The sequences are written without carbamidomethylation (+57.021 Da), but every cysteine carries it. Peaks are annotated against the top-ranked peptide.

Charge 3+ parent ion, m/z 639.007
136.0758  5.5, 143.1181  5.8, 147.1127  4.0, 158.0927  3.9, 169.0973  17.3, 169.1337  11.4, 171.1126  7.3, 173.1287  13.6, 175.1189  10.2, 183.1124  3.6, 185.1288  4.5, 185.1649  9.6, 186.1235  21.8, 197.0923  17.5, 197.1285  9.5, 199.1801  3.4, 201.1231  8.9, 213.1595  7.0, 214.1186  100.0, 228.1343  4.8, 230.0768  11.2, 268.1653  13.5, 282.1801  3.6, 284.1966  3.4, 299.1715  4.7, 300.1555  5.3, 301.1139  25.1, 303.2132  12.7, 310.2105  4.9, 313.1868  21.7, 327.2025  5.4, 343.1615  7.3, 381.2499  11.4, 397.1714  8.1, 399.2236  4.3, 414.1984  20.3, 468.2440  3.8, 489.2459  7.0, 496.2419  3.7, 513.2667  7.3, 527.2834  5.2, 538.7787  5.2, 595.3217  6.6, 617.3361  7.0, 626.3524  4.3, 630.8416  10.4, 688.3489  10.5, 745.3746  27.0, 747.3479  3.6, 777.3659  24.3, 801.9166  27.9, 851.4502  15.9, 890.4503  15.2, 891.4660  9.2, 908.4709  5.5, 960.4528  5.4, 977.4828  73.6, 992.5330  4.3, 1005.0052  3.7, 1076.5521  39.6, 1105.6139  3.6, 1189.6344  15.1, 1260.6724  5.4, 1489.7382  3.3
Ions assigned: 175.1189: y1 | 303.2132: y2 | 617.3361: y5 | 777.3659: y6 | 890.4503: y7 | 977.4828: y8 | 489.2459: y8^2 | 1076.5521: y9 | 538.7787: y9^2 | 1189.6344: y10 | 595.3217: y10^2 | 1260.6724: y11 | 630.8416: y11^2 | 688.3489: y12^2 | 1489.7382: y13 | 745.3746: y13^2 | 801.9166: y14^2 | 851.4502: y15^2 | 908.4709: y16^2 | 214.1186: b2 | 313.1868: b3 | 158.0927: y1-NH3 | 960.4528: y8-NH3 | 197.0923: b2-NH3 | 186.1235: a2 | 173.1287: internal SI-CO | 183.1124: internal SI-H2O | 185.1288: internal AL | 185.1649: internal VL-CO | 201.1231: internal SI | 213.1595: internal VL | 228.1343: internal LN | 230.0768: internal ND | 284.1966: internal ALV | 300.1555: internal DAL | 301.1139: internal NDA | 327.2025: internal NVL | 343.1615: internal LND | 399.2236: internal DALV | 414.1984: internal LNDA
Interpretation: VNVLNDALVSICNAEKR (confidence 99%)
Theoretical neutral mass: 1913.9993 Da; Matched intensity: 80%; Bonds covered: 14 of 16; Organism: Nematostella vectensis; Neutral mass: 1913.999 Da; Order not fixed by the main ion series: N13-E15

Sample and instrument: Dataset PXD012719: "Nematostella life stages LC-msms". The sample comes from Nematostella vectensis. The protein sample was treated with trypsin for digestion. Fragmentation: HCD; instrument: Q Exactive.